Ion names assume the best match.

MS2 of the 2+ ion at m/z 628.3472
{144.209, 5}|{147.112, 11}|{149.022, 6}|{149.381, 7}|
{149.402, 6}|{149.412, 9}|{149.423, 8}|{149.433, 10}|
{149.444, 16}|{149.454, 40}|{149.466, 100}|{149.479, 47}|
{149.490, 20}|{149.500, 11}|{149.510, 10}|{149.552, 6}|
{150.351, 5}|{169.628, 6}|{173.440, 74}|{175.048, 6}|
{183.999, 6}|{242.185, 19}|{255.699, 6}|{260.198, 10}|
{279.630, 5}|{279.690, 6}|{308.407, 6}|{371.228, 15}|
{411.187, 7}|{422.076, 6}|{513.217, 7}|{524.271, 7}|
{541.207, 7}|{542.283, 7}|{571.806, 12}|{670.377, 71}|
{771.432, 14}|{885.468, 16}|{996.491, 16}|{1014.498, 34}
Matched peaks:
  147.112 y1
  242.185 b2
  260.198 y2
  371.228 b3
  411.187 internal PPSE
  524.271 internal PPSEI
  571.806 y10++
  670.377 y6
  771.432 y7
  885.468 y8
  996.491 b9
  1014.498 y9
Sequence: LKENTPPSEIK [almost certain, 99%]
Chemical formula: C55H94N14O19
Calculated monoisotopic mass: 1254.6820 Da
Precursor error: -1.7 ppm
Backbone bonds with an ion: 7 of 10
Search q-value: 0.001
Protein: Class III stress response-related ATPase, AAA+ superfamily (clpC, Q18CA9)
Measured neutral mass: 1254.680 Da
Residues whose order the peaks leave open: P6-E9

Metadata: Organism(s): Clostridioides difficile 630. Sample conditions: strain: 630; material: cell lysate; extract: RNA-bait pull-down eluate (streptavidin beads). The peptides result from digestion with trypsin. The instrument in this experiment was Orbitrap Fusion; ions were fragmented by HCD.